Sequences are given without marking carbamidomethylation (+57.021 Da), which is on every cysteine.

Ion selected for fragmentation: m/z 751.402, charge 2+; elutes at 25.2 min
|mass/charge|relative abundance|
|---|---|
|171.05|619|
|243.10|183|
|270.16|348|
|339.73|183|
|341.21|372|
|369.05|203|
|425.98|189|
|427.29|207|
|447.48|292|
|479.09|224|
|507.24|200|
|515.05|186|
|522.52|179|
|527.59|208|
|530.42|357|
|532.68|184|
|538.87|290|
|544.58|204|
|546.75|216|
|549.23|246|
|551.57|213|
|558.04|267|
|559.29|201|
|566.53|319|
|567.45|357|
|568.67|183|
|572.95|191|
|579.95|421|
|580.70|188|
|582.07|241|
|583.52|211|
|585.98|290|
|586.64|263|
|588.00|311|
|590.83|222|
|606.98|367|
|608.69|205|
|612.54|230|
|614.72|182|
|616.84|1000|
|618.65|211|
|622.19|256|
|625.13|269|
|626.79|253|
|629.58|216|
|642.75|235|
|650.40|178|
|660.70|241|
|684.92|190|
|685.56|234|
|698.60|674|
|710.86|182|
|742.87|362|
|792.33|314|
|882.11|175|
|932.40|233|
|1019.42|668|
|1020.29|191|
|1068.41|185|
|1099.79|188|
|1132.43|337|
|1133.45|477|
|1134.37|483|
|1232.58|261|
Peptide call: AVVVNSGN(deam)ANAATGKK
Chance of being right: 30%
Runners-up: AVVVNSGNAN(deam)AATGKK, probability 15%; anything else, probability 55%
The doubt is over which residue is modified.
Precursor neutral mass: 1500.789 Da
Peaks accounted for (top candidate): b2 at 171.05; b3 at 270.16; a4 at 341.21; y12++ at 567.45; y13++ at 616.84; y10 at 932.40; y11 at 1019.42; y11 isotope at 1020.29; y12 at 1133.45; y13 at 1232.58

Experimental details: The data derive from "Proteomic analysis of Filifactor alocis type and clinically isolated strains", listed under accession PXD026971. This one is from Filifactor alocis. Plate-grown cells (FAA, anaerobic, 3 days) suspended in PBS, digested with PreOmics iST kit; nano-LC C18 (EASY-Spray) 110 min gradient, Orbitrap Fusion DDA, HCD ion trap MS/MS; pooled reference sample for Progenesis label-free quantification. The digesting enzyme was trypsin. The instrument was Orbitrap Fusion, and the fragmentation method was HCD. Low-resolution MS/MS; allow 0.5 m/z on fragment masses.